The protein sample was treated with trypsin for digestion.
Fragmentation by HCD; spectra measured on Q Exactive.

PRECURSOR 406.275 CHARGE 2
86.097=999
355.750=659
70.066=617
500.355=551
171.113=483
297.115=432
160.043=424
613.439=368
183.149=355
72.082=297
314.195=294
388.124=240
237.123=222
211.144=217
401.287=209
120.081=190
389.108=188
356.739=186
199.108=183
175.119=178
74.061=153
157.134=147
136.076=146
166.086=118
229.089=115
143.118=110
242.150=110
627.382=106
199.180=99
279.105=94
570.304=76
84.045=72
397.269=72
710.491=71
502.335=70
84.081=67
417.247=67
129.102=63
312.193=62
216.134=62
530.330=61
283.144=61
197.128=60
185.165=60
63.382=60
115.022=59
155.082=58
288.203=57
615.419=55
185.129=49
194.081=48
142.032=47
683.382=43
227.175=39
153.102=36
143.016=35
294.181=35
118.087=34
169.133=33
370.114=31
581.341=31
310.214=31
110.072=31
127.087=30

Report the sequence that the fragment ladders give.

Taking the precursor at m/z 406.275 with its charge of 2+, we get a neutral mass of 810.535 Da.

y series, reading in from the C-terminus, initial value water plus a proton (19.018):
y1 175.119: +156.101 = R
y2 288.203: +113.084 = L/I
y3 401.287: +113.084 = L/I
y4 500.355: +99.068 = V
y5 613.439: +113.084 = L/I
y6 710.491: +97.052 = P
What remains between the final y ion and the whole peptide (MH+)? 101.05 = T

b ladder (N-terminus first), start = proton (1.007):
b2 199.108: +198.101 = a gap, perhaps P + T
b3 312.193: +113.085 = L/I

Match = TPIVLLR, mass (calc.) = 810.533 Da. Telling L from I takes more than these masses.

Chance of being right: 95%
Annotated peaks:
- 70.066: immonium P
- 72.082: immonium V
- 74.061: a(1)
- 86.097: immonium L/I
- 171.113: a(2)
- 175.119: y(1)
- 183.149: int. PI-CO
- 199.108: b(2)
- 199.180: int. LL-CO
- 211.144: int. PI
- 227.175: int. LL
- 288.203: y(2)
- 294.181: b(3)-H2O
- 310.214: int. PIV
- 312.193: b(3)
- 355.750: y(6)++
- 397.269: parent-H2O++
- 401.287: y(3)
- 500.355: y(4)
- 613.439: y(5)
- 710.491: y(6)